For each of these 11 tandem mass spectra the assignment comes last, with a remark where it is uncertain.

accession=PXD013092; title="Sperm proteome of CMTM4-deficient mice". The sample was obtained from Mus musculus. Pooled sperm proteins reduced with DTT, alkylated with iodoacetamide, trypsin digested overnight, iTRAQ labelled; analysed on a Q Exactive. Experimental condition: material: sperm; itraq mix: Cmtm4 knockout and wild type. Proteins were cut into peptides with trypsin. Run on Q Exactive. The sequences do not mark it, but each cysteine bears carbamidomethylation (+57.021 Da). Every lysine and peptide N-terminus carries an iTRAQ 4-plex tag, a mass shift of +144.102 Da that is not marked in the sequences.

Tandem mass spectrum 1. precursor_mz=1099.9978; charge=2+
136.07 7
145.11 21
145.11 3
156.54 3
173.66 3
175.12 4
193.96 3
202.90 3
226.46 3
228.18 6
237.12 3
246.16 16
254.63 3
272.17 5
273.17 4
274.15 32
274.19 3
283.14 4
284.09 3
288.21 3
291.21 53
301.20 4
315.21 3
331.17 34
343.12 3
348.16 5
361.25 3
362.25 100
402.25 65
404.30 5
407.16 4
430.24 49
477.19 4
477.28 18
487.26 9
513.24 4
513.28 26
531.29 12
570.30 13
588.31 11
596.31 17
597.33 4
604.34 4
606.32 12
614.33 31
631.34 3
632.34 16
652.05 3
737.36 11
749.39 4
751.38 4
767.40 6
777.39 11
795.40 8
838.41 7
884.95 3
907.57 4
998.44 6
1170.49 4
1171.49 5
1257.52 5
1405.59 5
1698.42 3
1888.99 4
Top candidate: EGVTTYFSGDCTMEDAK
How sure: confident, 99%
Matched intensity: 78%
Cleavages seen: 15 of 16
Explained peaks:
- 136.07: Imm-Y
- 145.11: whole tag
- 246.16: a1
- 274.15: b1
- 274.19: y1-NH3
- 291.21: y1
- 331.17: b2
- 362.25: y2
- 402.25: a3
- 407.16: int FSGD
- 430.24: b3
- 477.28: y3
- 513.24: int TTYF
- 513.28: b4-H2O
- 531.29: b4
- 588.31: y4-H2O
- 604.34: a5
- 606.32: y4
- 614.33: b5-H2O
- 632.34: b5
- 737.36: y5
- 767.40: a6
- 777.39: b6-H2O
- 795.40: b6
- 838.41: y6
- 998.44: y7
- 1170.49: y9
- 1257.52: y10

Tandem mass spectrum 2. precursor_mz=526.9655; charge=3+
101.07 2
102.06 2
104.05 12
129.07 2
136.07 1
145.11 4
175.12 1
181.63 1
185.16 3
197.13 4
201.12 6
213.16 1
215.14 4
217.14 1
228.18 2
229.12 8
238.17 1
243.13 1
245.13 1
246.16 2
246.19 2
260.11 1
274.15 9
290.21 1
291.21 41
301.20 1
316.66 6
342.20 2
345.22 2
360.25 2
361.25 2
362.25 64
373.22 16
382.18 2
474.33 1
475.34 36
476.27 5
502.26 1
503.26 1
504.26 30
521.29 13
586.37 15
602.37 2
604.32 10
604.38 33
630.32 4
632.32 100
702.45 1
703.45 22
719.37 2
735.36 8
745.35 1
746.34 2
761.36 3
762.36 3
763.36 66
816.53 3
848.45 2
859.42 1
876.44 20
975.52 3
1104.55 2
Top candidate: EVMQMLVELAK
How sure: confident, 99%
Matched intensity: 93%
Cleavages seen: 10 of 10
Explained peaks:
- 101.07: Imm-Q
- 102.06: Imm-E
- 104.05: Imm-M
- 145.11: whole tag
- 181.63: y2++
- 185.16: int LV-CO
- 201.12: int VE-CO
- 213.16: int LV
- 215.14: int EL-CO
- 217.14: int ML-CO
- 229.12: int VE
- 238.17: y3++
- 243.13: int EL
- 245.13: int ML
- 246.16: a1
- 260.11: int MQ
- 274.15: b1
- 291.21: y1
- 342.20: int LVE
- 345.22: a2
- 362.25: y2
- 373.22: b2
- 475.34: y3
- 476.27: a3
- 504.26: b3
- 521.29: prec-NH3+++
- 586.37: y4-H2O
- 604.32: a4
- 604.38: y4
- 632.32: b4
- 703.45: y5
- 735.36: a5
- 745.35: b5-H2O
- 746.34: b5-NH3
- 763.36: b5
- 816.53: y6
- 848.45: a6
- 859.42: b6-NH3
- 876.44: b6
- 975.52: b7
- 1104.55: b8

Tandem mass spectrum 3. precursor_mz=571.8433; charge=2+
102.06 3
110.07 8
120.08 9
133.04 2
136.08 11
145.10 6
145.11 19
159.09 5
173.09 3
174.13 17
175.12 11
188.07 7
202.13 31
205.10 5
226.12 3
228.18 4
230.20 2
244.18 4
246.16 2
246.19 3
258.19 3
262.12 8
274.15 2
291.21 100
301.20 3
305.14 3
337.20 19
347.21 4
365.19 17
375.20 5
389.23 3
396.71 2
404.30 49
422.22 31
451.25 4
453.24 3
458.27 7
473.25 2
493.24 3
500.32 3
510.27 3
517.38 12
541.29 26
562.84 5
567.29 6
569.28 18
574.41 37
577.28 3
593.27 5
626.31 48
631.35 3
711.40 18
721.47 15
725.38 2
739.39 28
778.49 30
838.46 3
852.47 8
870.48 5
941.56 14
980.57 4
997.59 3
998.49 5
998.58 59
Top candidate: GYGFGLIK
How sure: confident, 99%
Matched intensity: 74%
Cleavages seen: 7 of 7
Source protein: Non-selective voltage-gated ion channel VDAC1 (Vdac1, Q60932)
Explained peaks:
- 120.08: Imm-F
- 136.08: Imm-Y
- 145.11: whole tag
- 174.13: a1
- 202.13: b1
- 205.10: int GF
- 262.12: int GFG
- 291.21: y1
- 337.20: a2
- 365.19: b2
- 375.20: int GFGL
- 404.30: y2
- 422.22: b3
- 517.38: y3
- 541.29: a4
- 562.84: prec-H2O++
- 569.28: b4
- 574.41: y4
- 626.31: b5
- 711.40: a6
- 721.47: y5
- 739.39: b6
- 778.49: y6
- 852.47: b7
- 941.56: y7

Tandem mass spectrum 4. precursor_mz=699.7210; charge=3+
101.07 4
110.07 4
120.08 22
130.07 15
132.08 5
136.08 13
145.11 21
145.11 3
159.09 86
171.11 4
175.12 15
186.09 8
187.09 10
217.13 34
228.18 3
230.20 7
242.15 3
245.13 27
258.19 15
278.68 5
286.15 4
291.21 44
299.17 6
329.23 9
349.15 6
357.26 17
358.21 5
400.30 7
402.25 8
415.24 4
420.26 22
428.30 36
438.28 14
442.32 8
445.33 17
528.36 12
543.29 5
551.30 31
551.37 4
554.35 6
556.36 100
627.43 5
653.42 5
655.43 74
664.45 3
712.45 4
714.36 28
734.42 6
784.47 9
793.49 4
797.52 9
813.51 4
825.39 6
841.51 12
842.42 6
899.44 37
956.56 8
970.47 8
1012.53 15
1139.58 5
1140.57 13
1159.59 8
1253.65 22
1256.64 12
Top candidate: IVAQVWPFLGQYMEK
How sure: confident, 99%
Matched intensity: 77%
Cleavages seen: 14 of 14
Source protein: Extended synaptotagmin-1 (Esyt1, Q3U7R1)
Explained peaks:
- 101.07: Imm-Q
- 120.08: Imm-F
- 136.08: Imm-Y
- 145.11: whole tag
- 159.09: Imm-W
- 171.11: int VA
- 186.09: int GQ
- 217.13: int PF-CO
- 230.20: a1
- 245.13: int PF
- 258.19: b1
- 286.15: int VW
- 291.21: y1
- 299.17: int VAQ
- 349.15: int GQY
- 357.26: b2
- 358.21: int PFL
- 400.30: a3
- 402.25: y2-H2O
- 415.24: int PFLG
- 420.26: y2
- 428.30: b3
- 528.36: a4
- 543.29: int PFLGQ
- 551.30: y3
- 556.36: b4
- 627.43: a5
- 655.43: b5
- 714.36: y4
- 813.51: a6
- 825.39: y5-NH3
- 841.51: b6
- 842.42: y5
- 899.44: y6
- 1012.53: y7
- 1159.59: y8
- 1256.64: y9

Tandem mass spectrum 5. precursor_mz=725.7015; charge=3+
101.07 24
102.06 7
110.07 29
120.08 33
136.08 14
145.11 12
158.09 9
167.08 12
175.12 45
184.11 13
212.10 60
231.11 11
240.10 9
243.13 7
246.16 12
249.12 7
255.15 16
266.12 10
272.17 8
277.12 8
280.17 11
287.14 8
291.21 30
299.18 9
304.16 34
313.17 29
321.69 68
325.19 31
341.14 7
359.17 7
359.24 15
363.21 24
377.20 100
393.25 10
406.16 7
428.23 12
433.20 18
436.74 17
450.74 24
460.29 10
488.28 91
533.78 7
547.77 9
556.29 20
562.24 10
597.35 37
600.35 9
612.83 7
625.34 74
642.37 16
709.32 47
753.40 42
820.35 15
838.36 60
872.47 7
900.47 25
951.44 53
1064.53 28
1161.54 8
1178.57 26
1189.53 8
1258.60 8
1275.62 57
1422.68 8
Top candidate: TLEHQFPNLLEFEEER
How sure: confident, 99%
Matched intensity: 80%
Cleavages seen: 15 of 15
Source protein: Selenoprotein V (Selenov, A0ACD6B597)
Explained peaks:
- 101.07: Imm-Q
- 102.06: Imm-E
- 110.07: Imm-H
- 120.08: Imm-F
- 145.11: whole tag
- 158.09: y1-NH3
- 175.12: y1
- 184.11: int PN-CO
- 212.10: int PN
- 243.13: int LE
- 246.16: b1
- 249.12: int EF-CO
- 266.12: int HQ
- 277.12: int EF
- 287.14: y2-NH3
- 304.16: y2
- 313.17: b4++
- 325.19: int PNL
- 359.17: int FPN
- 359.24: b2
- 377.20: b5++
- 406.16: int EFE
- 433.20: y3
- 450.74: b6++
- 460.29: a3
- 488.28: b3
- 547.77: b8-NH3++
- 556.29: b8++
- 562.24: y4
- 597.35: a4
- 612.83: b9++
- 625.34: b4
- 709.32: y5
- 753.40: b5
- 820.35: y6-H2O
- 838.36: y6
- 872.47: a6
- 900.47: b6
- 951.44: y7
- 1064.53: y8
- 1161.54: y9-NH3
- 1178.57: y9
- 1258.60: y10-NH3
- 1275.62: y10
- 1422.68: y11

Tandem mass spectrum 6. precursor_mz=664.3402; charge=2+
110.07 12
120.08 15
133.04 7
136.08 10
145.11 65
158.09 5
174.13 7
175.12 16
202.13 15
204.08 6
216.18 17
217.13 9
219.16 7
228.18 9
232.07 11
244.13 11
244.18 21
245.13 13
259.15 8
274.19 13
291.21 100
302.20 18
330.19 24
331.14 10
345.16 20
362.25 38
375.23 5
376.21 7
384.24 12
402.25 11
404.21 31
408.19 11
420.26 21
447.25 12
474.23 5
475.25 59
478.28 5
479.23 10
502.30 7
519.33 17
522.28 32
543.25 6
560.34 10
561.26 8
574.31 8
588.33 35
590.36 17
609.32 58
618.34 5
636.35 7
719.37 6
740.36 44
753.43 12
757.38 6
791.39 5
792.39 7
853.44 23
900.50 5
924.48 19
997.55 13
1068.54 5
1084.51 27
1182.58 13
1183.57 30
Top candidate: VCALMSCAK
How sure: confident, 99%
Matched intensity: 60%
Cleavages seen: 8 of 8
Source protein: Aldo-keto reductase family 1 member B1 (Akr1b1, P45376)
Explained peaks:
- 133.04: Imm-C(cam)
- 145.11: whole tag
- 204.08: int CA-CO
- 216.18: a1
- 232.07: int CA
- 244.18: b1
- 274.19: y1-NH3
- 291.21: y1
- 345.16: int CAL
- 362.25: y2
- 376.21: a2
- 404.21: b2
- 447.25: a3
- 475.25: b3
- 522.28: y3
- 560.34: a4
- 588.33: b4
- 609.32: y4
- 719.37: b5
- 740.36: y5
- 853.44: y6
- 924.48: y7
- 1084.51: y8

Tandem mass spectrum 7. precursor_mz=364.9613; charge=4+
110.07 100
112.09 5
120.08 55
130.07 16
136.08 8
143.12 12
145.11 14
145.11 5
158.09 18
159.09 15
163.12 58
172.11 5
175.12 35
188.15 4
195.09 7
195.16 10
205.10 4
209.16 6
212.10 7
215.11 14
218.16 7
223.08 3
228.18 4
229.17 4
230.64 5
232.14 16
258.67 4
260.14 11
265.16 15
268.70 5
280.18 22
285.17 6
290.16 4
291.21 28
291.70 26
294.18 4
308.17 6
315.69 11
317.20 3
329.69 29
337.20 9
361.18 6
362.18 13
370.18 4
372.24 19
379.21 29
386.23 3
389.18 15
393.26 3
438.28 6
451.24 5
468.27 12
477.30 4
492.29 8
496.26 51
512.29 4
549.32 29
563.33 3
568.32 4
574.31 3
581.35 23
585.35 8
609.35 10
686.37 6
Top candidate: IEDLALQNQIR
How sure: possible, 50%
Explained peaks:
- 112.09: Imm-R-NH3
- 145.11: whole tag
- 158.09: y1-NH3
- 175.12: y1
- 329.69: y5++
- 386.23: y6++
- 512.29: y4-H2O
- 686.37: b5

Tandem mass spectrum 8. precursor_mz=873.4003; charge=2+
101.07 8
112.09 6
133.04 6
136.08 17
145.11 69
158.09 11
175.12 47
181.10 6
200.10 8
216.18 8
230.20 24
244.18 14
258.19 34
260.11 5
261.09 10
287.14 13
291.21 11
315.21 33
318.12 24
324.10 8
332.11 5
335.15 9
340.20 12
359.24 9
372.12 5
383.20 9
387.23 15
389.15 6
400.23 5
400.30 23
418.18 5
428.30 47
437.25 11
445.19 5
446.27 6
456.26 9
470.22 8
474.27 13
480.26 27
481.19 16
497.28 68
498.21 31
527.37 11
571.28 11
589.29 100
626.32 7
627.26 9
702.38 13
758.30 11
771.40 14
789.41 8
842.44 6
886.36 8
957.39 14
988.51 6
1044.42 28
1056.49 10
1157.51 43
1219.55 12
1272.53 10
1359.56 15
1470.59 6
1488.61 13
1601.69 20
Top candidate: LESDISAQMEYCR
How sure: confident, 99%
Matched intensity: 68%
Cleavages seen: 12 of 12
Source protein: Fibrinogen beta chain (Fgb, Q8K0E8)
Explained peaks:
- 101.07: Imm-Q
- 112.09: Imm-R-NH3
- 133.04: Imm-C(cam)
- 136.08: Imm-Y
- 145.11: whole tag
- 158.09: y1-NH3
- 175.12: y1
- 200.10: int AQ
- 230.20: a1
- 258.19: b1
- 260.11: int QM
- 261.09: int ME
- 287.14: int SAQ
- 318.12: y2-NH3
- 324.10: int YC
- 332.11: int ESD
- 335.15: y2
- 359.24: a2
- 387.23: b2
- 389.15: int QME
- 418.18: int SAQM
- 445.19: int ESDI
- 446.27: a3
- 456.26: b3-H2O
- 474.27: b3
- 481.19: y3-NH3
- 498.21: y3
- 571.28: b4-H2O
- 589.29: b4
- 627.26: y4
- 702.38: b5
- 758.30: y5
- 771.40: b6-H2O
- 789.41: b6
- 842.44: b7-H2O
- 886.36: y6
- 957.39: y7
- 988.51: b8
- 1044.42: y8
- 1157.51: y9
- 1272.53: y10
- 1359.56: y11
- 1470.59: y12-H2O
- 1488.61: y12

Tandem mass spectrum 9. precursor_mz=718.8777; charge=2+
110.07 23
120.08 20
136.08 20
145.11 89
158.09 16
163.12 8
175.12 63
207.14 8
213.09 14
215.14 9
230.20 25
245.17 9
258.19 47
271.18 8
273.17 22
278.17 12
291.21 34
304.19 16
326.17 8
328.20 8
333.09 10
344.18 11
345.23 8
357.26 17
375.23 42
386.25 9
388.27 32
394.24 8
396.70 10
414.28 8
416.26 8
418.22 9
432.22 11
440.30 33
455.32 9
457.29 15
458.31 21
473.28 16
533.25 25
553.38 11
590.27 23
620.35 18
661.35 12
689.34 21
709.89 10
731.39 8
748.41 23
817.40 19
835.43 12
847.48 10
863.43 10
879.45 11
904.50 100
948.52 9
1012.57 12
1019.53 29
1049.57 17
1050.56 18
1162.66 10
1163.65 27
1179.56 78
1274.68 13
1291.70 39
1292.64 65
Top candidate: ICDGVQFGAGIR
How sure: confident, 99%
Matched intensity: 51%
Cleavages seen: 10 of 11
Source protein: Sorting and assembly machinery component 50 homolog (Samm50, Q8BGH2)
Explained peaks:
- 120.08: Imm-F
- 145.11: whole tag
- 158.09: y1-NH3
- 175.12: y1
- 230.20: a1
- 258.19: b1
- 271.18: y2-NH3
- 328.20: y3-NH3
- 333.09: int CDG
- 345.23: y3
- 416.26: y4
- 418.22: b2
- 473.28: y5
- 533.25: b3
- 590.27: b4
- 620.35: y6
- 661.35: a5
- 689.34: b5
- 731.39: y7-NH3
- 748.41: y7
- 817.40: b6
- 847.48: y8
- 904.50: y9
- 1019.53: y10
- 1179.56: y11

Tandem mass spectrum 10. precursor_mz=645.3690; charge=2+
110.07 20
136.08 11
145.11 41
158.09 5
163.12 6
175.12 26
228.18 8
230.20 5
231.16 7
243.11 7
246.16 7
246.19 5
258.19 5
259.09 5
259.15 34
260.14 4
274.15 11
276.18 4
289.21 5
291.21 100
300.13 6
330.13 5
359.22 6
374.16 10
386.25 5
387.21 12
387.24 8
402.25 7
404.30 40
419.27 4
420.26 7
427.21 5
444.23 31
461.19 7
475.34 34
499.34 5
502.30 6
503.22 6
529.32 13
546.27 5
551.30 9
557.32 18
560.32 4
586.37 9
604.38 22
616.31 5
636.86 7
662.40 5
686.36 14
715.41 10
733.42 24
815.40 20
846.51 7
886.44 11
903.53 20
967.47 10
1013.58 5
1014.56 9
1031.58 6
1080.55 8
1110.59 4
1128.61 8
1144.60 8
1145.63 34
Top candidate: NQGIEEALK
How sure: confident, 99%
Matched intensity: 63%
Cleavages seen: 8 of 8
Source protein: Vinculin (Vcl, Q64727)
Explained peaks:
- 145.11: whole tag
- 231.16: a1
- 259.09: int EE
- 259.15: b1
- 291.21: y1
- 330.13: int EEA
- 359.22: a2
- 387.21: b2
- 404.30: y2
- 427.21: b3-NH3
- 444.23: b3
- 475.34: y3
- 529.32: a4
- 557.32: b4
- 586.37: y4-H2O
- 604.38: y4
- 636.86: prec-NH3++
- 686.36: b5
- 715.41: y5-H2O
- 733.42: y5
- 815.40: b6
- 846.51: y6
- 886.44: b7
- 903.53: y7
- 1013.58: y8-H2O
- 1014.56: y8-NH3
- 1031.58: y8

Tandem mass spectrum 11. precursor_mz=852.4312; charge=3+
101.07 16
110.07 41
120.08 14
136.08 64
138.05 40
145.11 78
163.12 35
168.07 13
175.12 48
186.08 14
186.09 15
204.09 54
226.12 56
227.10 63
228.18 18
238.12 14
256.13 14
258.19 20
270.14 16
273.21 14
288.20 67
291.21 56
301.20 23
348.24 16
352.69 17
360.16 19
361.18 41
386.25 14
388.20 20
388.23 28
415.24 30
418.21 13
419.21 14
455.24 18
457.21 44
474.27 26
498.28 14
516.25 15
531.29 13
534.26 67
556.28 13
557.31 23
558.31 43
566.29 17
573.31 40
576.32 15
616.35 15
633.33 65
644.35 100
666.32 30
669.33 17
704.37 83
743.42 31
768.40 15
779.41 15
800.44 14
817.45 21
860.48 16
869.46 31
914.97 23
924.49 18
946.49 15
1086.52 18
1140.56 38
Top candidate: GVNTGAVGSYIYDKDPEGTVQP
How sure: probable, 90%
Matched intensity: 34%
Cleavages seen: 7 of 21
Source protein: Cysteine-rich protein 2 (Crip2, Q9DCT8)
Explained peaks:
- 101.07: Imm-Q
- 136.08: Imm-Y
- 145.11: whole tag
- 226.12: y2-H2O
- 227.10: y2-NH3
- 273.21: a2
- 301.20: b2
- 415.24: b3
- 498.28: b4-H2O
- 556.28: b5-NH3
- 573.31: b5
- 616.35: a6
- 644.35: b6
- 666.32: int YDKD
- 743.42: b7
- 800.44: b8
- 869.46: b9-H2O
- 914.97: b15++